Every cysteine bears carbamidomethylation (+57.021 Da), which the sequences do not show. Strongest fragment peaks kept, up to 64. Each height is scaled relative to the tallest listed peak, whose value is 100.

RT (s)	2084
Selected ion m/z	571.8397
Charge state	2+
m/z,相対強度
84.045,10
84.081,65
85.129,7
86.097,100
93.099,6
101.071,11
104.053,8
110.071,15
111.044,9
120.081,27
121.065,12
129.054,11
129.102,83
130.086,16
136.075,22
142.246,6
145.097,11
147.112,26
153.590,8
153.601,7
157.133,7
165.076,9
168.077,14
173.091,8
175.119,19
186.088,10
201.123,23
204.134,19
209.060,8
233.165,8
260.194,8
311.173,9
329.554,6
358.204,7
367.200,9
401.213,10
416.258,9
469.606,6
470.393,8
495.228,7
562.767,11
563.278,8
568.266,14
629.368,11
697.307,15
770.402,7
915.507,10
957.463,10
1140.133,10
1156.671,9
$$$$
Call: KVEEAVGGLLK
Probability: 0.90
Monoisotopic mass: 1141.6707 Da
Precursor error: -5.1 ppm
Bond coverage: 4 of 10
Precursor neutral mass: 1141.665 Da
Stretches of unproven order: K1-V2, E3-G8
Marked peaks:
* 84.045 = Imm-E-H2O
* 84.081 = Imm-K-NH3
* 86.097 = Imm-L/I
* 129.102 = y1-H2O
* 130.086 = y1-NH3
* 147.112 = y1
* 260.194 = y2
* 770.402 = b8
* 915.507 = y9

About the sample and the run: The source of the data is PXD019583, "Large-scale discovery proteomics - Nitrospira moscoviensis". The biological material was derived from Nitrospira moscoviensis. Sample details: run type: fraction series; strain: M-1; genome: NZ_CP011801.1; material: cells; medium: NOB mineral salts medium with nitrite; setting: membrane bioreactor, steady state; extract: soluble protein fraction, high pH reversed-phase fractionated; fraction: high pH fraction 8. Proteins were subjected to digestion with trypsin. The instrument used was Q Exactive.